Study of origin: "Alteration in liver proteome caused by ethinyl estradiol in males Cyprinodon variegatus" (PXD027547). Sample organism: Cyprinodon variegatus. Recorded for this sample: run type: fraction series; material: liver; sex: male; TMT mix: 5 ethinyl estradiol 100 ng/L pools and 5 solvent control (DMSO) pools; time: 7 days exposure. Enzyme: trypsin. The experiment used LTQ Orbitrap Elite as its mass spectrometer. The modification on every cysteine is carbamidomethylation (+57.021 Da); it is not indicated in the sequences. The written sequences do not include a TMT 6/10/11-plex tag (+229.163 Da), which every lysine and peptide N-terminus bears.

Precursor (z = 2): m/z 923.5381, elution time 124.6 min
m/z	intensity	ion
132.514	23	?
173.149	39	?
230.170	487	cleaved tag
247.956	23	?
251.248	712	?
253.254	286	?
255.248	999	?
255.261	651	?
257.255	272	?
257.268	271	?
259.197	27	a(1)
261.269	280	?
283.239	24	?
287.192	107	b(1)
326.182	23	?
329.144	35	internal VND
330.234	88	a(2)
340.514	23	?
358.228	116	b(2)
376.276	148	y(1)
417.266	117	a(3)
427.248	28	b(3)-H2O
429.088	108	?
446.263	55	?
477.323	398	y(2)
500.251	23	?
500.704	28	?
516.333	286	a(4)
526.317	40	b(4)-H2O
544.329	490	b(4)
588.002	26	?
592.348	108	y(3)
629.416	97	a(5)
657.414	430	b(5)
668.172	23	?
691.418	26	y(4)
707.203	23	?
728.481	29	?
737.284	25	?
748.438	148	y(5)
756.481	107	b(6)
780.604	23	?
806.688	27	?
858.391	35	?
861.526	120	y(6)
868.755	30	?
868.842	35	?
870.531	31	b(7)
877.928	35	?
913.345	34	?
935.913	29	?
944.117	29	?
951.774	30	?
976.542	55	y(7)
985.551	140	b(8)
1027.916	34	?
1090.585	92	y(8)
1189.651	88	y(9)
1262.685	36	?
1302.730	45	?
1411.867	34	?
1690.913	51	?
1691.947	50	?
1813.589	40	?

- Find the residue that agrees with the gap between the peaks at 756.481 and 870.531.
  The spacing comes out at 114.050. That corresponds to asparagine (N), residue mass 114.043.

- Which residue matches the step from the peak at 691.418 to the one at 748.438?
  The two peaks differ by 57.020; this matches glycine (G), residue mass 57.021.

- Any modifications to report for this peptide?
  No reportable modification.

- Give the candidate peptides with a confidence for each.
  GASVIVNDLGVDTK
Probability correct: 99%

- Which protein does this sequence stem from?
  Peroxisomal multifunctional enzyme type 2 (A0A3Q2GPE7), residues 31 to 44.